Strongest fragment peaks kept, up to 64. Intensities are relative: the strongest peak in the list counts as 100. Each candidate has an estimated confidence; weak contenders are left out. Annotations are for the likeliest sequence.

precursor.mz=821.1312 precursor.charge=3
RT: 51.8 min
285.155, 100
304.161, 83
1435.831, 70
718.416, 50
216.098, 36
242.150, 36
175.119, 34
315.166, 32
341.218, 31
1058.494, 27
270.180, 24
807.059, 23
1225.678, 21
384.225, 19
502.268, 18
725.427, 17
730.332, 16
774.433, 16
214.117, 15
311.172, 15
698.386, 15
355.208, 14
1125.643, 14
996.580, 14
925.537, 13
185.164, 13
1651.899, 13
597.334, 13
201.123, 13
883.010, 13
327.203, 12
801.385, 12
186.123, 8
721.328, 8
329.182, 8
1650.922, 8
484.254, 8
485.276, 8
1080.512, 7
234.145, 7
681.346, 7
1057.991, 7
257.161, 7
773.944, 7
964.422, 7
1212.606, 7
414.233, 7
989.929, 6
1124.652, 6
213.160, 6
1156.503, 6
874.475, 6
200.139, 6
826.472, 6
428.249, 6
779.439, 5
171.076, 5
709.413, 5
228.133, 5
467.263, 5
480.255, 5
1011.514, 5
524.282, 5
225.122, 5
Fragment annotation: 355.21: y3 +HAK, 484.25: y4 +E, 597.33: y5 +L, 725.43: y6 +K, 925.54: y8 +TV, 996.58: y9 +A, 1124.65: y10 +Q, 1225.68: y11 +T, 1435.83: y13 +PL, 718.42: y13^2, 1650.92: y15 +SQ, 285.16: b2 +(carb)-LQ, 384.23: b3 +V, 485.28: b4 +T, 698.39: b6 +NV, 200.14: y2-18, 201.12: y2-17, 709.41: y13-18^2, 773.94: y14-17^2, 467.26: b4-18, 681.35: b6-17, 257.16: a2, 185.16: int(VL-28), 186.12: int(NV-28), 213.16: int(VL), 214.12: int(NV), 216.10: int(TN), 228.13: int(QV), 311.17: int(QVT-18), 315.17: int(VTN), 327.20: int(NVL), 329.18: int(QVT), 414.23: int(VTNV), 428.25: int(TNVL)
Ranking: {"(carb)-LQVTNVLSQPLTQATVKLEHAK": "99%"}
Modifications: carbamylation on the N-terminus
Elemental formula: C108H185N31O34
Error: +0.7 ppm
Intensity explained: 56%
From protein: Dolichyl-diphosphooligosaccharide--protein glycosyltransferase subunit 2 (RPN2, P04844)
Location: 290-311
Order not fixed by the main ion series: L1-Q2, N5-V6, S8-Q9, P10-L11, T15-V16, H20-K22

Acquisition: The sample was sourced from Homo sapiens. Recorded for this sample: material: lung tissue; clinical group: lung squamous cell carcinoma tumor; method: label-free LC-MS/MS, Q Exactive, basic reversed-phase fractionation; fraction: bRPLC fraction 02. Digestion enzyme: trypsin. Acquired with HCD fragmentation.